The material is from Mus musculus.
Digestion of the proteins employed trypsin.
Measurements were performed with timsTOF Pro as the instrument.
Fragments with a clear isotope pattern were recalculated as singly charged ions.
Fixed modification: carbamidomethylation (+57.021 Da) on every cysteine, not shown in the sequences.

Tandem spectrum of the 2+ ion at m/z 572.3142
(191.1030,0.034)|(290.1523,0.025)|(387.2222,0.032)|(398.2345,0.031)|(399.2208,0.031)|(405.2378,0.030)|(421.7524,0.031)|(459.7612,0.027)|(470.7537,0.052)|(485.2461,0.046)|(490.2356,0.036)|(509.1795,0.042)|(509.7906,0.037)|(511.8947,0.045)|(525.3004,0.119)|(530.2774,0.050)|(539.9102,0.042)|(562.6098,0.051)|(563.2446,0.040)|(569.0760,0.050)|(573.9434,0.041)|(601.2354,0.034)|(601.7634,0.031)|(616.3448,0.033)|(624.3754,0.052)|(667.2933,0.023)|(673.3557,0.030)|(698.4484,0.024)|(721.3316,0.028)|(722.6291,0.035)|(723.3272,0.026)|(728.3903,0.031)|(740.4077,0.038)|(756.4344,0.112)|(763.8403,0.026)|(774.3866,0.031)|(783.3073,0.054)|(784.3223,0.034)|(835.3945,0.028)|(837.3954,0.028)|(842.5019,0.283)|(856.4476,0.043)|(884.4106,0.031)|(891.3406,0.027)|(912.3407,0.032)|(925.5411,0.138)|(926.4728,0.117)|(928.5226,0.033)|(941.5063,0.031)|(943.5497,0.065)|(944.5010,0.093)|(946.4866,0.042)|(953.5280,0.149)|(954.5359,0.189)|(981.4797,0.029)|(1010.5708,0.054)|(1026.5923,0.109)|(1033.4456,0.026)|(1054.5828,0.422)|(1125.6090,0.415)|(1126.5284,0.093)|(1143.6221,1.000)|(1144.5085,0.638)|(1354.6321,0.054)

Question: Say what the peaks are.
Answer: y2 = 191.1030, y3-H2O = 387.2222, y3 = 405.2378, b5 = 525.3004, b6 = 624.3754, a8 = 925.5411, y8-H2O = 926.4728, y8 = 944.5010, b8 = 953.5280, a9 = 1026.5923, b9 = 1054.5828

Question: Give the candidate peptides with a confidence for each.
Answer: AKPEVVDK[hydroxyisobutyryl]TA 0.90

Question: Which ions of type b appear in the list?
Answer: b5, b6, b8 and b9.

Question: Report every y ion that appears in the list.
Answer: y2, y3 and y8.

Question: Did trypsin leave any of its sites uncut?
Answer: The peptide contains none.